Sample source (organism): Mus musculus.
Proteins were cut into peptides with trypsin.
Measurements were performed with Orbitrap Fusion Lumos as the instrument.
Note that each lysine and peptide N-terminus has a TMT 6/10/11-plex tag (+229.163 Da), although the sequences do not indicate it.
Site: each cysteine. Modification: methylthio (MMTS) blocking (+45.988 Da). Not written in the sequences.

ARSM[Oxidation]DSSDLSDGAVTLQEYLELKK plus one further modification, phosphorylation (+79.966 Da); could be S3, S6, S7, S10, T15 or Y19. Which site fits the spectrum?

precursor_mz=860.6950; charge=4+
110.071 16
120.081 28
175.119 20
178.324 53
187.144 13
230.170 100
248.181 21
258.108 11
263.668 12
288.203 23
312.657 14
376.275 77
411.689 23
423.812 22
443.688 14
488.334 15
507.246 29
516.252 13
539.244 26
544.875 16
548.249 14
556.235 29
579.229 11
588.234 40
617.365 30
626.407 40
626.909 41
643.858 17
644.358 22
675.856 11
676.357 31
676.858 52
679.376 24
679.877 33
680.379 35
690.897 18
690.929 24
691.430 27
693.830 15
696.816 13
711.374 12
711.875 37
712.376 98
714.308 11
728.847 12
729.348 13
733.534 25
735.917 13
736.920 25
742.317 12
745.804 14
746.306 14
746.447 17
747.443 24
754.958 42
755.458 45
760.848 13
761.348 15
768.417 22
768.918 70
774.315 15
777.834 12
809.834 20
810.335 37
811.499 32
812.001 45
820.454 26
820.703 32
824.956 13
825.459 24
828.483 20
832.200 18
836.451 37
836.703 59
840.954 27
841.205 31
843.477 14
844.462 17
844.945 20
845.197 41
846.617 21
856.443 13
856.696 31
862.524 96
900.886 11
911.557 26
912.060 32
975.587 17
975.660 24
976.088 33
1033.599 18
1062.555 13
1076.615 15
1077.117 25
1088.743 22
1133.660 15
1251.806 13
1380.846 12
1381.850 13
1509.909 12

b3++ at 312.657 and b5++ at 443.688 can be explained by S3 but not by S6. Evidence: b3++ at 312.657 and b5++ at 443.688. Fits S3. Does not fit S7. What is seen for b5++ at 443.688, b8++ at 588.234 and y15++ at 1076.615 fits S3 and does not fit S10. With the modification at S3, the peptide reads ARS[Phospho]M[Oxidation]DSSDLSDGAVTLQEYLELKK.

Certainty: firm, 98%
Assigned peaks: whole tag at 230.17 | b3-H3PO4++ at 263.67 | b3++ at 312.66 | y1 at 376.28 | y3++ at 423.81 | b5++ at 443.69 | y4++ at 488.33 | b8-H3PO4++ at 539.24 | y5++ at 544.88 | b8-H2O++ at 579.23 | b8++ at 588.23 | y6++ at 626.41 | y6++ isotope at 626.91 | y7++ at 690.93 | y7++ isotope at 691.43 | b11-H3PO4++ at 696.82 | y2 at 733.53 | b11++ at 745.80 | b11++ isotope at 746.31 | y8-NH3++ at 746.45 | y8++ at 754.96 | y8++ isotope at 755.46 | b13-H3PO4++ at 760.85 | b13-H3PO4++ isotope at 761.35 | b12++ at 774.32 | b13++ at 809.83 | b13++ isotope at 810.34 | y9++ at 811.50 | y9++ isotope at 812.00 | y3 at 846.62 | p-NH3++++ at 856.44 | p-NH3++++ isotope at 856.70 | b15-H2O++ at 900.89 | y11++ at 911.56 | y11++ isotope at 912.06 | y13++ at 975.59 | y4 at 975.66 | y13++ isotope at 976.09 | y15++ at 1076.62 | y15++ isotope at 1077.12 | y5 at 1088.74 | y6 at 1251.81 | y7 at 1380.85 | y7 isotope at 1381.85